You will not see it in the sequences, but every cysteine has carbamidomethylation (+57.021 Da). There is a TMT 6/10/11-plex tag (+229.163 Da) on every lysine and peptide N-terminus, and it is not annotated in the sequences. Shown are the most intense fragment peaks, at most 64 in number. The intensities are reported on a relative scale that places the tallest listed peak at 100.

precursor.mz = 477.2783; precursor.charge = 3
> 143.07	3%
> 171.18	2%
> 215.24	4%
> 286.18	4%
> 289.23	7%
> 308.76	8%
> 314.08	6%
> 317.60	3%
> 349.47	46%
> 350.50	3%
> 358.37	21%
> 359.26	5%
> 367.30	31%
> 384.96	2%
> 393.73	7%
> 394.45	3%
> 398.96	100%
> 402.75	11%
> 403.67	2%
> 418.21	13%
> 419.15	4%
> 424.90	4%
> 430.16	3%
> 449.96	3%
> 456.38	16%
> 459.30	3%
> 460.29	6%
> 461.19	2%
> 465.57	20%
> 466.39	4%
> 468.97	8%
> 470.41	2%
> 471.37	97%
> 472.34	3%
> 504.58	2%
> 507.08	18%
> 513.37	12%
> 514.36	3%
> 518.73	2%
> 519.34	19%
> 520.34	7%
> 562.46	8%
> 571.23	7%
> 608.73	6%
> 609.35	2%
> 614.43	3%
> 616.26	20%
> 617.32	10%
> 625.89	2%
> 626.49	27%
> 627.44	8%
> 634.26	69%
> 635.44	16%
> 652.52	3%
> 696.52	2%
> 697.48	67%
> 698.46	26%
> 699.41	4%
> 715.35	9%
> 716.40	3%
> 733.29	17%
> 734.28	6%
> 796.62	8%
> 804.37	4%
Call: LIGLAVDTENR - near certain
Monoisotopic mass: 1428.8139 Da
Mass error: -0.6 ppm
Explained intensity: 84%
Backbone bonds with an ion: 8 of 10
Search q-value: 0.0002
Neutral mass: 1428.813 Da
Order taken from the database: L1-I2, N10-R11
Annotated peaks: 289.23 y2; 308.76 y5-18^2; 317.60 y5^2; 349.47 b5^2; 358.37 y6-18^2; 367.30 y6^2; 398.96 b6^2; 402.75 y7^2; 418.21 y3; 419.15 y3 M+1; 456.38 b2; 459.30 y8^2; 471.37 prec-18^3; 507.08 b8^2; 513.37 b3; 514.36 b3 M+1; 519.34 y4; 520.34 y4 M+1; 616.26 y5-18; 617.32 y5-18 M+1; 626.49 b4; 627.44 b4 M+1; 634.26 y5; 635.44 y5 M+1; 697.48 b5; 698.46 b5 M+1; 715.35 y6-18; 716.40 y6-18 M+1; 733.29 y6; 734.28 y6 M+1; 796.62 b6; 804.37 y7

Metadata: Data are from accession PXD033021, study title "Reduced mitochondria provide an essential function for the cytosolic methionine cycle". Organism(s): Paratrimastix pyriformis. Proteolysis: trypsin. Data were collected with CID fragmentation on Orbitrap Fusion. Fragment tolerance: 0.5 m/z.